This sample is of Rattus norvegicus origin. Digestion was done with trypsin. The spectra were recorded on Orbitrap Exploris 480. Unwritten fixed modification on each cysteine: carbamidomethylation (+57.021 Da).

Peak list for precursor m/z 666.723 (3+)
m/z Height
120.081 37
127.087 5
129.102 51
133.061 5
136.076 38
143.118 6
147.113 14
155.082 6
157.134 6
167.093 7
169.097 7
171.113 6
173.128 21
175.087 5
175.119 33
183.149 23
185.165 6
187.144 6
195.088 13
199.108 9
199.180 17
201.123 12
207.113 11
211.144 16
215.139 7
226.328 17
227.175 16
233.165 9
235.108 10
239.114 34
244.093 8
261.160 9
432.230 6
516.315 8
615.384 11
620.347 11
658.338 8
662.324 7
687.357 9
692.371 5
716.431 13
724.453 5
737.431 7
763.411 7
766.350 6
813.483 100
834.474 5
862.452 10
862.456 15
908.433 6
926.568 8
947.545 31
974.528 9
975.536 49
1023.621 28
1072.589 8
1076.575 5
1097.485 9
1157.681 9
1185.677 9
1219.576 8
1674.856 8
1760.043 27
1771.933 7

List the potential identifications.
THPRPSVSLPLPTVLLDR
Est. probability: 0.99
Not ruled out: none in contention

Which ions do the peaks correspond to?
175.119 [y1] | 239.114 [b2] | 516.315 [y4] | 615.384 [y5] | 658.338 [b6-H2O] | 716.431 [y6] | 813.483 [y7] | 862.452 [b8] | 926.568 [y8] | 947.545 [a9] | 975.536 [b9] | 1023.621 [y9] | 1072.589 [b10] | 1157.681 [a11] | 1185.677 [b11] | 1760.043 [y16]

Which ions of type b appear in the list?
b2, b8, b9, b10 and b11.

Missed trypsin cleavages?
Missed sites: 0.

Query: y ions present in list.
y1, y4, y5, y6, y7, y8, y9 and y16.